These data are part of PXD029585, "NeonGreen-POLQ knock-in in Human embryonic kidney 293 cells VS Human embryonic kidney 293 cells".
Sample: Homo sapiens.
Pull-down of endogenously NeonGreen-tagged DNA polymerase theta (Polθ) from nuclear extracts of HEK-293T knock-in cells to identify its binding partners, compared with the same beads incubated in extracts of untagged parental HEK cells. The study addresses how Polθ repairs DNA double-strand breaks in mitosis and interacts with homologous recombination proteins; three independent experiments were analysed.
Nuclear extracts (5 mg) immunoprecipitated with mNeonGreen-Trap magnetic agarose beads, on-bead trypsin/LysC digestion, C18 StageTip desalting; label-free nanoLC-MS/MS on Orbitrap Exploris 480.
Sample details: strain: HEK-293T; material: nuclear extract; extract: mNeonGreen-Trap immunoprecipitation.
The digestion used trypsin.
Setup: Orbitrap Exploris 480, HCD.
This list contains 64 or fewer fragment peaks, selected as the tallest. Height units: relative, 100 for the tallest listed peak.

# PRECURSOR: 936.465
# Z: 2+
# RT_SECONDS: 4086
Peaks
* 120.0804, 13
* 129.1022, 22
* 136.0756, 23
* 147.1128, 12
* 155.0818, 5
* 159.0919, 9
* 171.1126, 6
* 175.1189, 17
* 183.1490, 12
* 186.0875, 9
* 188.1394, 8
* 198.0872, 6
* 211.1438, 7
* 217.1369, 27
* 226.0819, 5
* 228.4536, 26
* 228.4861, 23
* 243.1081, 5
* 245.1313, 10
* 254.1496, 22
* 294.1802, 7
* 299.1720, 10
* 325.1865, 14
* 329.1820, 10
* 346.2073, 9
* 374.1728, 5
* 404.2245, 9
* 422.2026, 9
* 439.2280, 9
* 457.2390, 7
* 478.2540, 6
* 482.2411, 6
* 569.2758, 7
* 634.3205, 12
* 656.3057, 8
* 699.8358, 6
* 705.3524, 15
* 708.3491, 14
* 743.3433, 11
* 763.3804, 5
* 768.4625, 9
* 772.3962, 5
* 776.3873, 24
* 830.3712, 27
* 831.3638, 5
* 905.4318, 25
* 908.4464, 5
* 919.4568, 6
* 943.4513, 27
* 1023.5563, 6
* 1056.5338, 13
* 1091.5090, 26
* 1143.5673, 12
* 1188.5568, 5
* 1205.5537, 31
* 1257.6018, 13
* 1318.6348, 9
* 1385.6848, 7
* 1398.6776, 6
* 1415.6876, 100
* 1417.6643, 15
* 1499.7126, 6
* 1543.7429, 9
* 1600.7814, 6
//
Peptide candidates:
* GTLGQPLNWEAATEAASR (prob. 99%)
Mods: none | Chemical formula: C80H126N24O28 | Calculated monoisotopic mass: 1870.9173 Da | Share of listed intensity explained: 51% | Bond coverage: 12 of 17 | Protein match: NAD-dependent protein deacetylase sirtuin-7 (SIRT7, Q9NRC8) | Location: 243-260 | Measured neutral mass: 1870.915 Da | Order not fixed by the main ion series: G1-L3, T13-E14, A15-S17
What each peak is:
mz,ion
175.1189,y_1
404.2245,y_4
634.3205,y_6
705.3524,y_7
776.3873,y_8
905.4318,y_9
1091.5090,y_10
1205.5537,y_11
1318.6348,y_12
1415.6876,y_13
708.3491,y_13++
1543.7429,y_14
1600.7814,y_15
329.1820,b_4
457.2390,b_5
1398.6776,y_13-NH3
699.8358,y_13-NH3++
763.3804,y_14-H2O++
254.1496,b_3-H2O
439.2280,b_5-H2O
171.1126,LG internal
183.1490,PL-CO internal
186.0875,GQ internal
211.1438,PL internal
299.1720,LGQ internal
325.1865,PLN internal
159.0919,immonium W